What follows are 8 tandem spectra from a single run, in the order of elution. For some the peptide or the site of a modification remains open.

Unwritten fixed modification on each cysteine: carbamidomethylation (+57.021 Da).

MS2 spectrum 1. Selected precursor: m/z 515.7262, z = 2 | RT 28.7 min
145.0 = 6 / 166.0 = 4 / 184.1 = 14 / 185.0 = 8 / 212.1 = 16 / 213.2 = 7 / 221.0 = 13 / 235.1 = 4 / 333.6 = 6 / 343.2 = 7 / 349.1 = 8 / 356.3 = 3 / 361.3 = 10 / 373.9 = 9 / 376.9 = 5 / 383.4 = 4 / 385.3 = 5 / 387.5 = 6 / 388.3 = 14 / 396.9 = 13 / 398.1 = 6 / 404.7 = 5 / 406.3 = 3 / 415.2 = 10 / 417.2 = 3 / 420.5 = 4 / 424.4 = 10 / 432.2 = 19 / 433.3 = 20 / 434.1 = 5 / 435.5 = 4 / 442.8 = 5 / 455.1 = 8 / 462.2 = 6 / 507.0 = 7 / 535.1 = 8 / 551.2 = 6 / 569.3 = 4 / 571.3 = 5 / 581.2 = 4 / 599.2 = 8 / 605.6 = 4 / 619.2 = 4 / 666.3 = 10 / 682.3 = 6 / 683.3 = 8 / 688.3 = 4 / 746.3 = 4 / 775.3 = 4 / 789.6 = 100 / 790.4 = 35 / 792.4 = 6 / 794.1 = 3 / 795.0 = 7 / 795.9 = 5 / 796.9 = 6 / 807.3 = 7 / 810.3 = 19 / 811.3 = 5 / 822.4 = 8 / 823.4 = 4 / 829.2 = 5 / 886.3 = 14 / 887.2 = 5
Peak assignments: [(432.2, "y4+"), (810.3, "b8+"), (886.3, "y8+"), (184.1, "b3-H2O+"), (221.0, "y2+"), (415.2, "y7++ or y4-NH3+"), (349.1, "b4+"), (599.2, "b6+"), (145.0, "b2+"), (551.2, "y5-H2O+"), (462.2, "b5+"), (792.4, "b8-H2O+"), (682.3, "y6+"), (887.2, "y8+ iso1"), (581.2, "b6-H2O+"), (569.3, "y5+")]
What it could be:
1) GSGM[Oxidation]IHPNMA, 0.99
Modified residues: oxidation on M4; Theoretical neutral mass: 1029.4372 Da; Precursor mass error: +0.6 ppm; Intensity explained: 25%

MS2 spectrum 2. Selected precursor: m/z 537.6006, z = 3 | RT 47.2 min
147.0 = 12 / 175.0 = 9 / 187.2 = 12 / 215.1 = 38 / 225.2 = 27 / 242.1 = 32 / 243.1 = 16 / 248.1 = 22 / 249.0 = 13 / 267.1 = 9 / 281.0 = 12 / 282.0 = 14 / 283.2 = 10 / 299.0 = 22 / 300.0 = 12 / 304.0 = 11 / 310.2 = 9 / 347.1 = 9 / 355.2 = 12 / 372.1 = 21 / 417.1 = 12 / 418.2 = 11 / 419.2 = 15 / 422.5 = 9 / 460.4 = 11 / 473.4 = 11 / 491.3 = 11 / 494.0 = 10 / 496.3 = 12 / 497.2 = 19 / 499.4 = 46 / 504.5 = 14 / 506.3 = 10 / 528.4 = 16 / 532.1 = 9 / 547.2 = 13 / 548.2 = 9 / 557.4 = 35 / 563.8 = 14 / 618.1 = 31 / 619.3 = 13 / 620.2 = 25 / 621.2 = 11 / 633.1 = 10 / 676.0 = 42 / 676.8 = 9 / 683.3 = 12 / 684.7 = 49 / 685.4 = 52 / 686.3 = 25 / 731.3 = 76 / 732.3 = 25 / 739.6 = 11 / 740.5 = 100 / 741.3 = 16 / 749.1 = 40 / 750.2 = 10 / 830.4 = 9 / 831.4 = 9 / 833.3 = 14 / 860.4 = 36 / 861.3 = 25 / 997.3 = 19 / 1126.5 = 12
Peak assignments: [(731.3, "y6+"), (684.7, "y11++"), (499.4, "y8++"), (676.0, "y11-H2O++"), (749.1, "y12++"), (860.4, "y7+"), (242.1, "b2+"), (618.1, "y5+"), (732.3, "y6+ iso1"), (620.2, "y10++"), (861.3, "y7+ iso1"), (497.2, "b8++"), (997.3, "y8+"), (563.8, "y9++"), (619.3, "y5+ iso1"), (547.2, "y4+"), (1126.5, "y9+"), (304.0, "y2+"), (418.2, "y3+"), (175.0, "y1+")]
What it could be:
1) LQELEHELAENER via the M+1 peak, 0.99
Modified residues: none; Theoretical neutral mass: 1608.7744 Da; Intensity explained: 43%

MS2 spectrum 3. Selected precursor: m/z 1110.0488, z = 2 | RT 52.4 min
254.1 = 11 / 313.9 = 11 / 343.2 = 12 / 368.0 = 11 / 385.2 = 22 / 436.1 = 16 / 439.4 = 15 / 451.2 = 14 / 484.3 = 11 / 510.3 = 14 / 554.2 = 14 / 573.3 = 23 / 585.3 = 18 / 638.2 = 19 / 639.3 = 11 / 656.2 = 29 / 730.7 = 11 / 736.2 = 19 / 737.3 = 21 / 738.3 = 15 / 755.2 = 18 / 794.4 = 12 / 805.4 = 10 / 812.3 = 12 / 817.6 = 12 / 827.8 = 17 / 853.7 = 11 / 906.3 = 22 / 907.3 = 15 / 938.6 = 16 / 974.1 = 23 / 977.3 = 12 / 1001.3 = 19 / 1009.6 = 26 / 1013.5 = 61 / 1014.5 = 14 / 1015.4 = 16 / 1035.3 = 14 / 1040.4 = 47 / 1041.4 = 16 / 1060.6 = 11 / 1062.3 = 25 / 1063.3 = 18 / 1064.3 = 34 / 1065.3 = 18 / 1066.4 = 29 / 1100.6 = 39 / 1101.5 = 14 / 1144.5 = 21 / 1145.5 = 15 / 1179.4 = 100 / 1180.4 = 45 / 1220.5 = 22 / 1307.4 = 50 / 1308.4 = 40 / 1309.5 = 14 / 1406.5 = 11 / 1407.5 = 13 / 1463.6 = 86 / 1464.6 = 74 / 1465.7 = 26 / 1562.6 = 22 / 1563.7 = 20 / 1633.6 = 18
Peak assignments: [(1463.6, "y14+"), (1464.6, "y14+ iso1"), (1307.4, "y12+"), (1308.4, "y12+ iso1"), (1100.6, "precursor-H2O++"), (1064.3, "y9+"), (656.2, "b8+"), (1009.6, "y21++"), (573.3, "y4+"), (974.1, "y20++"), (1562.6, "y15+"), (1220.5, "y11+"), (906.3, "y7+"), (737.3, "b9-H2O+"), (1563.7, "y15+ iso1"), (736.2, "y5+"), (638.2, "b8-H2O+"), (1065.3, "y9+ iso1"), (1633.6, "y16+"), (585.3, "b7+"), (755.2, "b9+"), (938.6, "y19++"), (436.1, "y3+"), (907.3, "y7+ iso1"), (812.3, "b10+"), (977.3, "y8+"), (254.1, "b3-H2O+"), (1406.5, "y13+")]
What it could be:
1) VTAAGGQAVGVSGVSAGIYHCEK via the M+1 peak, 0.99
Modified residues: only the fixed ones; Theoretical neutral mass: 2217.0848 Da; Intensity explained: 50%

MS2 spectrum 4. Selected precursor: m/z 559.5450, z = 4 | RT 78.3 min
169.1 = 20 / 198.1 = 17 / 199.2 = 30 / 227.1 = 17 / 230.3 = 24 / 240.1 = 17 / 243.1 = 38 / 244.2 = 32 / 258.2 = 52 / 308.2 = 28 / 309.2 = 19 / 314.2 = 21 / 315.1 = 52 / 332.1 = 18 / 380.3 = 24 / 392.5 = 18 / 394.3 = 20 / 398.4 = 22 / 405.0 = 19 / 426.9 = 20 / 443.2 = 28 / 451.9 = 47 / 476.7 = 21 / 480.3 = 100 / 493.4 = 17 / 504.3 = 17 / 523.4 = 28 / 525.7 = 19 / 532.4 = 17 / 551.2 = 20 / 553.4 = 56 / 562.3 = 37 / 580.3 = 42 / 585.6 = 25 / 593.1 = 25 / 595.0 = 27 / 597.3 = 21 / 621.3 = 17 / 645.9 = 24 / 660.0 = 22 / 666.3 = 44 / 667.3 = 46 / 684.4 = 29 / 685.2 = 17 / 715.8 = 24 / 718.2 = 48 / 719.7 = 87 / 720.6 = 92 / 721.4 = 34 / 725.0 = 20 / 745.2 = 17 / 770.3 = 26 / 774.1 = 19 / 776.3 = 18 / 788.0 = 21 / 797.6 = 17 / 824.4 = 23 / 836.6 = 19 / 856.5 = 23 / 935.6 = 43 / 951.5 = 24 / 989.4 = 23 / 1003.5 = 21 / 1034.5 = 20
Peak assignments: [(480.3, "y13+++"), (719.7, "y13++"), (315.1, "y3+"), (667.3, "b7-NH3+"), (666.3, "b7-H2O+"), (935.6, "y9+"), (580.3, "b6-NH3+"), (721.4, "y7+"), (244.2, "y2+ or b2+"), (684.4, "b7+"), (597.3, "b6+"), (551.2, "y5+"), (776.3, "y14++"), (797.6, "b8+"), (685.2, "b7+ iso1"), (227.1, "b2-NH3+ or y2-NH3+")]
What it could be:
1) KN[Deamidated]PAANSIPCFVVDAVVHAPK, 0.45
2) KNPAAN[Deamidated]SIPCFVVDAVVHAPK, 0.45

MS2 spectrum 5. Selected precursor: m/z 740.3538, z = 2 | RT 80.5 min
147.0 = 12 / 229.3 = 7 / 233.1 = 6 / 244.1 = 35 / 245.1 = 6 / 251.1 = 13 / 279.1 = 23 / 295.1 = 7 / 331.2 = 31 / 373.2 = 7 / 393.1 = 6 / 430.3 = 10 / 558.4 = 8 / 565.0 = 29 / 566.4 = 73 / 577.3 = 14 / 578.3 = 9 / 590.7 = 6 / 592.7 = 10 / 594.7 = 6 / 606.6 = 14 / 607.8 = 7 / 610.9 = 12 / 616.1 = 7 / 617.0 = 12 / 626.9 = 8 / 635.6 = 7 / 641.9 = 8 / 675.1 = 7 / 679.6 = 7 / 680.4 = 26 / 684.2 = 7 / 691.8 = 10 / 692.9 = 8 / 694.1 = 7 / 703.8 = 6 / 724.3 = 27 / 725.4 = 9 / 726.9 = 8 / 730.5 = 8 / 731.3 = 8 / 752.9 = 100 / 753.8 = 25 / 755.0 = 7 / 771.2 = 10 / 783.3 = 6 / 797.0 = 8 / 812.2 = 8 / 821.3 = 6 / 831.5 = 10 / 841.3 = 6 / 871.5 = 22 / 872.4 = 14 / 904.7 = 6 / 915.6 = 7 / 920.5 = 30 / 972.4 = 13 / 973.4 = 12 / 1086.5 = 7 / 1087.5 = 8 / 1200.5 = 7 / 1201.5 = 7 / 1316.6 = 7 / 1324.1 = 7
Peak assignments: [(244.1, "y2+"), (331.2, "y3+"), (724.3, "y6+"), (279.1, "b2+"), (871.5, "y7+"), (872.4, "y7+ iso1"), (577.3, "y5+"), (251.1, "a2+"), (972.4, "y8+"), (147.0, "y1+"), (430.3, "y4+"), (725.4, "y6+ iso1"), (1086.5, "y9+"), (1200.5, "y10+"), (393.1, "b3+")]
What it could be:
1) YDNNTFFFVSPK via the M+1 peak, 0.99
Modified residues: none; Theoretical neutral mass: 1477.6878 Da; Intensity explained: 28%

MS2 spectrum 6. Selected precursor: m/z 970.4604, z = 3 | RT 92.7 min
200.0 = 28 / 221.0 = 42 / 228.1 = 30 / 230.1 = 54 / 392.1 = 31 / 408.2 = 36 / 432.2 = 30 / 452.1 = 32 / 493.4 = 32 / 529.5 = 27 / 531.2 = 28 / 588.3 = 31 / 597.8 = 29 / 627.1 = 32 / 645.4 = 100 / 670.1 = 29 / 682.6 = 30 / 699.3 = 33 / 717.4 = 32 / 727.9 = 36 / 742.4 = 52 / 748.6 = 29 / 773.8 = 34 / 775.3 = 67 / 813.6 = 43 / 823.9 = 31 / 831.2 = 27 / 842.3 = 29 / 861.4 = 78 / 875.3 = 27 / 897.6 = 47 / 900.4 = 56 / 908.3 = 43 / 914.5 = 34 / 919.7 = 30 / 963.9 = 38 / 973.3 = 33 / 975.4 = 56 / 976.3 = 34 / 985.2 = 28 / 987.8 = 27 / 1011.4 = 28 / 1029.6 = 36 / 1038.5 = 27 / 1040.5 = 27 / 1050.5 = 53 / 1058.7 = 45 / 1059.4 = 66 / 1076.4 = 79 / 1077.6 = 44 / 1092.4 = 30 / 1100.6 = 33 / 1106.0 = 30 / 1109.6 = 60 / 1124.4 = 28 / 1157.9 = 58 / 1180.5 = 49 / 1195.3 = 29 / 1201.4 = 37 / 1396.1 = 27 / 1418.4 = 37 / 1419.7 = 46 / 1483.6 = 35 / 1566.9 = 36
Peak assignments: [(645.4, "y6+"), (1076.4, "y10+"), (861.4, "y8+"), (975.4, "y9+"), (1180.5, "b22-H2O++"), (1058.7, "y19++"), (1077.6, "y10+ iso1"), (221.0, "b2+"), (1418.4, "y13+"), (976.3, "y9+ iso1"), (588.3, "y5+"), (823.9, "y15++"), (531.2, "y4+")]
What it could be:
1) GYTQIETPMLENLDNLTNSEGGENLR via the M+1 peak, 0.80
2) GYTQIETPMLENLDN[Deamidated]LTNSEGGENLR, 0.05
3) none of these, 0.15
The 1 Da shift has two readings: isotope or deamidation.

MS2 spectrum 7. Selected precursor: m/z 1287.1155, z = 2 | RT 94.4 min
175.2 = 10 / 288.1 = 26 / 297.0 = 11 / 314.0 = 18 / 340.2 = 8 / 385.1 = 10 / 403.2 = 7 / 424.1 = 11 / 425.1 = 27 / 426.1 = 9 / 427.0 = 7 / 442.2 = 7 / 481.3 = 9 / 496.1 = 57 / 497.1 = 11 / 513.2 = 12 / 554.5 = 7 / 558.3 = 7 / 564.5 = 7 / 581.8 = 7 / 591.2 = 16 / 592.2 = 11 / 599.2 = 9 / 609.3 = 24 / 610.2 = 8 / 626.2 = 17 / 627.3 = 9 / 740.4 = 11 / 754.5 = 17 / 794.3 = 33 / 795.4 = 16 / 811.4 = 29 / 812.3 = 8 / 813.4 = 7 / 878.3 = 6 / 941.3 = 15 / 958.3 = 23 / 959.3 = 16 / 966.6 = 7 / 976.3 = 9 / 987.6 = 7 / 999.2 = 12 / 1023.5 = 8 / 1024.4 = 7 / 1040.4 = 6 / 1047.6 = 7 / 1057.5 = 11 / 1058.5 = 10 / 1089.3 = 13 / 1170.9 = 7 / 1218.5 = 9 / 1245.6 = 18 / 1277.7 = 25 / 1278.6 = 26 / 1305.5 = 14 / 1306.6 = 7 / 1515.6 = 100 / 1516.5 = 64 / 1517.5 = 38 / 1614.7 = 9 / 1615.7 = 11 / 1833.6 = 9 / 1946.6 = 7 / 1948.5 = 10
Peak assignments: [(1515.6, "y13+"), (1516.5, "y13+ iso1"), (496.1, "b6-NH3+"), (794.3, "b9-NH3+"), (811.4, "y7+ or b9+"), (425.1, "b5-NH3+"), (288.1, "y2+"), (1277.7, "precursor-H2O++"), (609.3, "b7-NH3+"), (958.3, "b10+ or y8+"), (314.0, "b4+"), (754.5, "y6+"), (626.2, "b7+"), (591.2, "y5+"), (795.4, "b9-NH3+ iso1"), (941.3, "b10-NH3+"), (1305.5, "y11+"), (1089.3, "y9+"), (513.2, "b6+"), (424.1, "b5-H2O+"), (297.0, "b4-NH3+"), (1057.5, "b11+"), (740.4, "b8+"), (497.1, "b6-NH3+ iso1"), (385.1, "y3-H2O+"), (175.2, "y1+"), (1058.5, "b11+ iso1"), (1614.7, "y14+ or b16+"), (627.3, "b7+ iso1"), (1218.5, "y10+"), (426.1, "b5-NH3+ iso1"), (610.2, "b7-NH3+ iso1"), (403.2, "y3+"), (442.2, "b5+"), (1946.6, "y17+"), (1306.6, "y11+ iso1"), (1040.4, "b11-NH3+")]
What it could be:
1) QGGAQAINAM[Oxidation]VPLSEMFGYSTDLR via the M+1 peak, 0.85
2) QGGAQAIN[Deamidated]AM[Oxidation]VPLSEMFGYSTDLR, 0.10
The 1 Da shift has two readings: isotope or deamidation.
Modified residues: oxidation on M10; Theoretical neutral mass: 2571.2098 Da; Intensity explained: 71%

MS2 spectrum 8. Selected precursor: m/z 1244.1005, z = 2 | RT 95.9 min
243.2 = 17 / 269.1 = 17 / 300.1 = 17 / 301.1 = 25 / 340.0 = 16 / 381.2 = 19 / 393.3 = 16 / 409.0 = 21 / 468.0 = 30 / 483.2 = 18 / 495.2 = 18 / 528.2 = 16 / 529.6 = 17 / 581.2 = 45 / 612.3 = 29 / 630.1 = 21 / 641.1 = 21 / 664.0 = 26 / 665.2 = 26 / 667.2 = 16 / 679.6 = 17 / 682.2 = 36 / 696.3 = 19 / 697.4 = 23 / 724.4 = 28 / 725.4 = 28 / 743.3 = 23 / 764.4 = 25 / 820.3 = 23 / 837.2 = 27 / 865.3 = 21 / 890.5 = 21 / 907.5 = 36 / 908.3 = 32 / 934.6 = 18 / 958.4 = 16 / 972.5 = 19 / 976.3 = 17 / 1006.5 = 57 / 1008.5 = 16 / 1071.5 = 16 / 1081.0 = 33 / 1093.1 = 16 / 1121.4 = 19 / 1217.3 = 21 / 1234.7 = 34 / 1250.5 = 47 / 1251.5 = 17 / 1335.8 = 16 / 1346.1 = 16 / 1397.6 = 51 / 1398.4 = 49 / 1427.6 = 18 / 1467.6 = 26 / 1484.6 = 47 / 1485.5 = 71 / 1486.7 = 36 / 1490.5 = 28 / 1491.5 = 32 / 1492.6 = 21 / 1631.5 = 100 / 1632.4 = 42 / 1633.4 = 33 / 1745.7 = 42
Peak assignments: [(1631.5, "y14+"), (1006.5, "y9+"), (1397.6, "y12+"), (1250.5, "y11+"), (1484.6, "y13+"), (1632.4, "y14+ iso1"), (907.5, "y8+"), (1234.7, "precursor-H2O++"), (612.3, "b7-NH3+"), (724.4, "b8-H2O+"), (837.2, "b9-H2O+"), (1467.6, "y13-NH3+"), (301.1, "a4+"), (820.3, "y7+"), (890.5, "y8-NH3+"), (1121.4, "y10+"), (483.2, "b6-NH3+"), (1251.5, "y11+ iso1"), (1071.5, "b11-H2O+")]
What it could be:
1) VGTANGEIIFSFEDVSGTMQEVR via the M+1 peak, 0.80
2) VGTAN[Deamidated]GEIIFSFEDVSGTMQEVR, 0.05
The 1 Da shift has two readings: isotope or deamidation.

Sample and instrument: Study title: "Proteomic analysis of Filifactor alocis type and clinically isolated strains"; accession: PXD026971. The sample analysed here came from Filifactor alocis. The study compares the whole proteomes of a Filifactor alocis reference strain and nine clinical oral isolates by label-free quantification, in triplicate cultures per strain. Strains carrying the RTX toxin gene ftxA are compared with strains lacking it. Experimental condition: material: cells; medium: fastidious anaerobe agar; time: 3 days; extract: tryptic digest (PreOmics iST). The enzyme used for digestion was trypsin. Spectra were recorded on Orbitrap Fusion using HCD fragmentation. Fragment masses are of low resolution, good to about 0.5 m/z.